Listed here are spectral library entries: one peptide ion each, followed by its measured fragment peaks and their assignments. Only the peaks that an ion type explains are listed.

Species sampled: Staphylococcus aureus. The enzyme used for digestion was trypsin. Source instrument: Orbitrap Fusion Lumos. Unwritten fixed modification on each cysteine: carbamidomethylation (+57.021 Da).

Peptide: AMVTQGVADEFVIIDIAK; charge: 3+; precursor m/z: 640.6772
120.080  41 <F immonium>, 129.102  7 <y1-H2O+>, 147.112  7 <y1+>, 175.089  17 <a2+>, 187.071  9 <int(AD)>,
203.084  17 <b2+>, 218.148  8 <y2+>, 245.075  12 <int(DE)>, 302.151  7 <b3+>, 331.231  10 <y3+>,
342.202  24 <int(IID)>, 385.187  8 <b4-H2O+>, 446.260  23 <y4+>, 559.345  43 <y5+>, 672.430  100 <y6+>,
771.500  53 <y7+>, 918.571  13 <y8+>, 1002.468  13 <b10+>
Reliability: confident

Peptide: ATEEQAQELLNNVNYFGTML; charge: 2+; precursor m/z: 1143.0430
120.080  75 <F immonium>, 136.075  46 <Y immonium>, 155.081  24 <b2-H2O+>, 205.099  50 <int(FG)>, 229.093  26 <int(NN)>,
233.096  32 <int(TM)>, 241.082  23 <int(EE-H2O)>, 250.119  39 <int(NY-CO)>, 258.108  50 <int(EQ)>, 259.092  35 <int(EE)>,
263.142  92 <y2+>, 278.114  36 <int(NY)>, 284.124  47 <b3-H2O+>, 288.134  50 <int(FGT-H2O)>, 302.135  26 <b3+>,
306.144  52 <int(FGT)>, 311.137  59 <int(EQA-H2O)>, 328.160  67 <int(QAQ)>, 329.146  39 <int(EQA)>, 360.143  23 <int(TEE)>,
369.141  42 <int(EEQ-H2O)>, 387.153  28 <int(EEQ)>, 413.170  30 <b4-H2O+>, 425.181  51 <int(NYF)>, 431.179  40 <b4+>,
457.204  25 <int(EQAQ)>, 541.227  40 <b5-H2O+>, 550.271  33 <y5-H2O+>, 559.238  77 <b5+>, 612.265  36 <b6-H2O+>,
630.274  90 <b6+>, 740.326  23 <b7-H2O+>, 758.337  52 <b7+>, 869.367  49 <b8-H2O+>, 887.376  100 <b8+>,
982.443  75 <b9-H2O+>, 1000.457  96 <b9+>, 1095.523  31 <b10-H2O+>, 1113.545  58 <b10+>, 1324.599  38 <b12-NH3+>,
1341.630  37 <b12+>, 1440.686  23 <b13+>
Reliability: confident

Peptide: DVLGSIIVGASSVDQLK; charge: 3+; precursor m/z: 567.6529
147.112  3 <y1+>, 171.112  2 <int(LG)>, 173.128  12 <int(SI-CO)>, 187.107  72 <a2+>, 201.123  6 <int(SI)>,
213.160  3 <int(VL)>, 215.102  30 <b2+>, 227.176  4 <int(II)>, 240.134  14 <int(LGS-H2O)>, 244.092  7 <int(DQ)>,
258.144  15 <int(LGS)>, 260.196  5 <y2+>, 328.186  5 <b3+>, 370.246  4 <y3-H2O+>, 371.229  17 <y3-NH3+>,
385.209  7 <b4+>, 388.256  9 <y3+>, 388.712  4 <y7++>, 454.227  16 <b5-H2O+>, 472.239  8 <b5+>,
503.282  21 <y4+>, 557.327  5 <a6+>, 585.322  7 <b6+>, 602.348  23 <y5+>, 689.382  26 <y6+>,
698.404  6 <b7+>, 776.415  51 <y7+>, 847.458  15 <y8+>, 886.463  8 <y9-H2O+>, 904.474  100 <y9+>,
1003.542  50 <y10+>, 1116.613  11 <y11+>
Reliability: confident